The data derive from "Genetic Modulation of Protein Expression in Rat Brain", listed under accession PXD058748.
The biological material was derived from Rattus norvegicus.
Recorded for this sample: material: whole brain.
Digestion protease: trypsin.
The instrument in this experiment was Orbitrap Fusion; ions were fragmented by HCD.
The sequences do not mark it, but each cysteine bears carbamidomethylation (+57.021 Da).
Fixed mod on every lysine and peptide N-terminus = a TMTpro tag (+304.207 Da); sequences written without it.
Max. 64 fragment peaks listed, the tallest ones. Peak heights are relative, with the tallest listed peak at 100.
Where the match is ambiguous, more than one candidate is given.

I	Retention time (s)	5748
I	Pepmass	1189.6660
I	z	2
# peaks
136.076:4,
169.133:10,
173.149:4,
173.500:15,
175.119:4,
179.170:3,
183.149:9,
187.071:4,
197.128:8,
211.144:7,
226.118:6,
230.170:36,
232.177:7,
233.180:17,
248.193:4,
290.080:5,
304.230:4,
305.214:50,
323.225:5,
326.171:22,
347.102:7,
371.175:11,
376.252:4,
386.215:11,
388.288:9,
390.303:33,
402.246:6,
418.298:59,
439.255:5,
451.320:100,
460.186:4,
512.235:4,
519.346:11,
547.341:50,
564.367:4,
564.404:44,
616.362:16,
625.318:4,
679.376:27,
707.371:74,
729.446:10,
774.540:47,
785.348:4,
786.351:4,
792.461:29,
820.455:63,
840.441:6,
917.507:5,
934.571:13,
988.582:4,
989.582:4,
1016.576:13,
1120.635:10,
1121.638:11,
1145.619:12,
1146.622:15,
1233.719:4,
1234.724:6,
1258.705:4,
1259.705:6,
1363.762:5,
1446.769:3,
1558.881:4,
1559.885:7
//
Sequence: LECLPVELGECPLLK [0.99]
Chemical formula: C94[13C]14H182N20[15N]4O30S2
Calculated monoisotopic mass: 2377.3246 Da
Error: -3.0 ppm
Explained intensity: 80%
Bond coverage: 12 of 14
Species: Rattus norvegicus
Precursor neutral mass: 2377.317 Da
Fragment ions: 451.320 [y1], 564.404 [y2], 774.540 [y4], 934.571 [y5], 1120.635 [y7], 1233.719 [y8], 1558.881 [y11], 418.298 [b1], 547.341 [b2], 707.371 [b3], 820.455 [b4], 917.507 [b5], 1016.576 [b6], 1145.619 [b7], 1258.705 [b8], 390.303 [a1], 519.346 [a2], 679.376 [a3], 792.461 [a4], 988.582 [a6], 169.133 [internal PV-CO], 183.149 [internal LP-CO], 187.071 [internal GE], 197.128 [internal PV], 211.144 [internal LP], 290.080 [internal EC], 326.171 [internal PVE], 347.102 [internal GEC], 371.175 [internal CLP], 439.255 [internal LPVE], 460.186 [internal LGEC], 625.318 [internal PVELGE], 305.214 [whole tag], 989.582 [a6+i], 1121.638 [y7+i], 1146.622 [b7+i], 1234.724 [y8+i], 1559.885 [y11+i]